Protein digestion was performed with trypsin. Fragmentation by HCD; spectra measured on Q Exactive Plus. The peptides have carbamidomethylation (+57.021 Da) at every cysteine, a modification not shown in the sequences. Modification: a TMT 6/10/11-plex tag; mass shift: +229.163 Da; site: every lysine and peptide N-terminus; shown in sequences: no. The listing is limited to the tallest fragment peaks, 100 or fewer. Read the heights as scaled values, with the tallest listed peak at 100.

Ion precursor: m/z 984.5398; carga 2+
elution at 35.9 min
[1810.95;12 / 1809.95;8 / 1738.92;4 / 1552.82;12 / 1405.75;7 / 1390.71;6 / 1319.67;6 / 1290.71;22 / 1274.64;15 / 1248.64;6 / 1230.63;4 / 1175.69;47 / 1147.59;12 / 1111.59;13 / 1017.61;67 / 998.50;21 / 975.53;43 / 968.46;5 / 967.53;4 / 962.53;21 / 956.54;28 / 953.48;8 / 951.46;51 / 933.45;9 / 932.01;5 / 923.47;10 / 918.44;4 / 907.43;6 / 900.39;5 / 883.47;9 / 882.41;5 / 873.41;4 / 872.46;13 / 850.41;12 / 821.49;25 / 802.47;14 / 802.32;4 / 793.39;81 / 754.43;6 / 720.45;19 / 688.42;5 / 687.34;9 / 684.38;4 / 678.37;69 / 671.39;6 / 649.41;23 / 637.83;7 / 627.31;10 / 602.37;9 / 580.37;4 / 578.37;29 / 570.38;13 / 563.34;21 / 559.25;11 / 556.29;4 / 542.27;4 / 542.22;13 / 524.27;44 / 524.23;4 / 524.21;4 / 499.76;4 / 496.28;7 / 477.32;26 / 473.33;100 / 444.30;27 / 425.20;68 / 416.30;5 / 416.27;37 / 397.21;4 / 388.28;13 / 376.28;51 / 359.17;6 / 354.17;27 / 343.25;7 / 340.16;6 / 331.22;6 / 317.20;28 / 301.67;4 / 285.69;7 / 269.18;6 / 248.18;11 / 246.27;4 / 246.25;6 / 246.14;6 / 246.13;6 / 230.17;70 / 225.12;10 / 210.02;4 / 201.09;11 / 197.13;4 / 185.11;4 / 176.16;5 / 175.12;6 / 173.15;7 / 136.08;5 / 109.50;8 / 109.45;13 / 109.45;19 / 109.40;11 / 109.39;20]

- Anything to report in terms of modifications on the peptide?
  No, none to report.

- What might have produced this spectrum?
  1. SVFDDGTPVTAATTK 99%

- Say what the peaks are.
  376.28 y1
477.32 y2
578.37 y3
649.41 y4
720.45 y5
821.49 y6
1017.61 y8
1175.69 y10
1290.71 y11
1405.75 y12
1552.82 y13
317.20 b1
416.27 b2
563.34 b3
678.37 b4
793.39 b5
850.41 b6
951.46 b7
1147.59 b9
1248.64 b10
1319.67 b11
1390.71 b12
933.45 b7-H2O
1230.63 b10-H2O
388.28 a2
923.47 a7
975.53 p-H2O++
197.13 int(PV)
230.17 cleaved tag

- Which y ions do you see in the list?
  y1, y2, y3, y4, y5, y6, y8, y10, y11, y12 and y13.

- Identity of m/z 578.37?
  The signal at m/z 578.37 corresponds to y3, namely the last 3 residues (TTK), charge 1+.

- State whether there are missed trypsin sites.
  Zero.

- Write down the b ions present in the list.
  b1, b2, b3, b4, b5, b6, b7, b9, b10, b11 and b12.